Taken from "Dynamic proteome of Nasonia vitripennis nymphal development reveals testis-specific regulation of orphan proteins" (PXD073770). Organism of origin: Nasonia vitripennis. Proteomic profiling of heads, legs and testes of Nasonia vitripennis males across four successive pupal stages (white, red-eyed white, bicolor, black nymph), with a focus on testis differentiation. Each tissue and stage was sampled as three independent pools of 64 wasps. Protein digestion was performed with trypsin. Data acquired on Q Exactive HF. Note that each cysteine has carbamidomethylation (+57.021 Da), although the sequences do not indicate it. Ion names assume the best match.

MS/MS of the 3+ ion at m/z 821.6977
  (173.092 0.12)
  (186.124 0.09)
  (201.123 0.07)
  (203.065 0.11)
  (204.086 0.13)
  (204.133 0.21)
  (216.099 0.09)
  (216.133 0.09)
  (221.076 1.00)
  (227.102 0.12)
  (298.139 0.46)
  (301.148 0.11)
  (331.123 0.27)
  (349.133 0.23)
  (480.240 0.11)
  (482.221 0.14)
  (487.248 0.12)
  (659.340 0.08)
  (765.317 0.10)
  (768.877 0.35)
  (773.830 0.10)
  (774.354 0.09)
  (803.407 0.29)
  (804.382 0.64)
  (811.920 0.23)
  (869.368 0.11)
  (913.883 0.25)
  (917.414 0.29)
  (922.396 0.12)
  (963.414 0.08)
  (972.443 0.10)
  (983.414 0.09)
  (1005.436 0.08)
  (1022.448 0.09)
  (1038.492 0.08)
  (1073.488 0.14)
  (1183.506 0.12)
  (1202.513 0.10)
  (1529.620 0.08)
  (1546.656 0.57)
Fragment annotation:
221.076: y2 +SD
349.133: y3 +Q
917.414: y9
216.133: b2 +SK
487.248: b5 +AAE
659.340: b7 +AT
1073.488: b11
1202.513: b12 +E
1546.656: b15 +TNE
773.830: b15²⁺
922.396: b18²⁺ +PEA
1022.448: b20²⁺ +VT
203.065: y2-H2O
331.123: y3-H2O
1529.620: b15-NH3
765.317: b15-NH3²⁺
913.883: b18-NH3²⁺
963.414: b19-NH3²⁺
173.092: int(AT)
201.123: int(VT)
216.099: int(TN)
227.102: int(EP)
298.139: int(PEA)
301.148: int(TAQ)
Best hit: SKAAEATNGNEETNEPEAVTAQSD
Conf.: 0.90
Runners-up: none found
Chemical formula: C97H155N29O46 | Theoretical neutral mass: 2462.0681 Da | Matched intensity: 63% | Protein's organism: Nasonia vitripennis